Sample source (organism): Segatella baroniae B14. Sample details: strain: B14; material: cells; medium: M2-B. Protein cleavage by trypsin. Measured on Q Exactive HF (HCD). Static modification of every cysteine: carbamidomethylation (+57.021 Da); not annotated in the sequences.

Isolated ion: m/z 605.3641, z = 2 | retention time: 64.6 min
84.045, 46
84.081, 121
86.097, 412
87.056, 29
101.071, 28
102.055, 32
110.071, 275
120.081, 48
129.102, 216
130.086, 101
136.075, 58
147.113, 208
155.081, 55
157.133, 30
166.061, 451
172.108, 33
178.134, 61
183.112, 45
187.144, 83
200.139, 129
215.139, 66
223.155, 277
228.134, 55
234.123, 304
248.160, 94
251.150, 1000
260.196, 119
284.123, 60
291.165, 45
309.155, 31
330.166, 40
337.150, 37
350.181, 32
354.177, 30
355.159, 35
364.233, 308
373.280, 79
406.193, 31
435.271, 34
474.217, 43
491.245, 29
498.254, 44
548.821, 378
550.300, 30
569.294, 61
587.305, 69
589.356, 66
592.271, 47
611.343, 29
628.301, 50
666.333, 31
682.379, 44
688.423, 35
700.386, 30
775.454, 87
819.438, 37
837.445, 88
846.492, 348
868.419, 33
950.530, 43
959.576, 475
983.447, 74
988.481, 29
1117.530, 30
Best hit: IHLASVSELLK
How sure: 99%
Theoretical neutral mass: 1208.7129 Da
Backbone bonds with an ion: 9 of 10
From protein: Triosephosphate isomerase (tpiA_2, D8DVS6)
Cleavage: one end was not made by the enzyme
Peak labels: 147.113 -> y1 +K, 260.196 -> y2 +L, 373.280 -> y3 +L, 589.356 -> y5 +SE, 688.423 -> y6 +V, 775.454 -> y7 +S, 846.492 -> y8 +A, 959.576 -> y9 +L, 548.821 -> y10++ +H, 251.150 -> b2 +IH, 364.233 -> b3 +L, 435.271 -> b4 +A, 837.445 -> b8, 950.530 -> b9 +L, 129.102 -> y1-H2O, 130.086 -> y1-NH3, 819.438 -> b8-H2O, 223.155 -> a2, 330.166 -> internal SEL, 84.045 -> imm(E-H2O), 84.081 -> imm(K-NH3), 86.097 -> imm(L/I), 102.055 -> imm(E), 110.071 -> imm(H)